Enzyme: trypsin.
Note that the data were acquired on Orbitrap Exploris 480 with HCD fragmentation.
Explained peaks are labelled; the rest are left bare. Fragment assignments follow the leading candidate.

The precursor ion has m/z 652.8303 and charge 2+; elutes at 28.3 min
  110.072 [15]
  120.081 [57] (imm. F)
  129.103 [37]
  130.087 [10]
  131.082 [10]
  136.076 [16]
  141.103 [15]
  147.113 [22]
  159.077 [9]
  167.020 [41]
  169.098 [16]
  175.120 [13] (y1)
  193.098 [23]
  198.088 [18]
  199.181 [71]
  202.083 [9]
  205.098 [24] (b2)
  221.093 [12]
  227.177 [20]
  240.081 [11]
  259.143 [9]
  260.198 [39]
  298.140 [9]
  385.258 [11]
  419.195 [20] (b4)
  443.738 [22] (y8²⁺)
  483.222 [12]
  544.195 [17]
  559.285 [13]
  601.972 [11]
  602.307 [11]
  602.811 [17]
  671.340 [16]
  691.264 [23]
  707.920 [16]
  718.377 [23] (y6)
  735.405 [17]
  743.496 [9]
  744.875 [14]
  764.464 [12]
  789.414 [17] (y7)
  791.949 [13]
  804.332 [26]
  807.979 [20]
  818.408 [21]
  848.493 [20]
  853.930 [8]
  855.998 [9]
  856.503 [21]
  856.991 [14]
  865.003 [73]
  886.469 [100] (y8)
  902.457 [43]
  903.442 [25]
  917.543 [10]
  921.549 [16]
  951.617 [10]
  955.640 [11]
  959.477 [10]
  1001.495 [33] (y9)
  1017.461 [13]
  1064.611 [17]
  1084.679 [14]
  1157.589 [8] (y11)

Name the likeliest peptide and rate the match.
FGVDPASIDEVR (confidence 0.99)

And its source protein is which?
Diaminopimelate decarboxylase (lysA-2, Q728N7, Nitratidesulfovibrio vulgaris), residues 168 to 179.

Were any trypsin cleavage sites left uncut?
None present.

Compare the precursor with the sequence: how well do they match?
m/z (calc) = 652.8277; error = +4.0 ppm.

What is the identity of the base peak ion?
The ion y8 gives the peak at m/z 886.469; it corresponds to the last 8 residues (PASIDEVR), charge 1+.